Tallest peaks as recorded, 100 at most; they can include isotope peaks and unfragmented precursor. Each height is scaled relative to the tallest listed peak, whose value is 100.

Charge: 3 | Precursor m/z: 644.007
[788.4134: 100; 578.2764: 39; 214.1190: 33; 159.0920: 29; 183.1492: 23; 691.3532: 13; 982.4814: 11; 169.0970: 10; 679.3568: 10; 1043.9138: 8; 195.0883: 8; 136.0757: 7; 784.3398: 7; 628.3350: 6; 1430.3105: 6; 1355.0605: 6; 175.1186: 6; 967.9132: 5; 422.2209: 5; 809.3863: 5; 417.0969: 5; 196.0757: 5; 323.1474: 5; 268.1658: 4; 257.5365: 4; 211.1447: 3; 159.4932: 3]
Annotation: y1 +R at 175.1186, y6 at 578.2764, y7 +I at 691.3532, y8 +P at 788.4134, y10 +GH at 982.4814, b2 +VN at 214.1190, int PI-CO at 183.1492, int HG at 195.0883, int PI at 211.1447, int PIG at 268.1658, int HGGA at 323.1474
What it could be:
- VNIHGGAVSLGHPIGMSGAR - 90%
PTMs: none; Calculated mass: 1929.0003 Da; Matched intensity: 67%; Bonds covered: 6 of 19; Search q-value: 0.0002; Protein: Acetyl-CoA acetyltransferase, mitochondrial (Acat1, Q8QZT1); Protein positions: 371-390; Stretches of unproven order: V1-N2, I3-L10, G11-H12, G15-A19

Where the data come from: Source organism: Mus musculus. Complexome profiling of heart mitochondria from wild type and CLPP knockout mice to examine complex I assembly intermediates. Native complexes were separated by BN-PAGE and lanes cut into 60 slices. The sample: material: heart mitochondria; extract: digitonin, BN-PAGE gel slices. The proteins underwent trypsin digestion. Instrument: Q Exactive. The software merged each recognised isotope cluster into one peak at charge 1.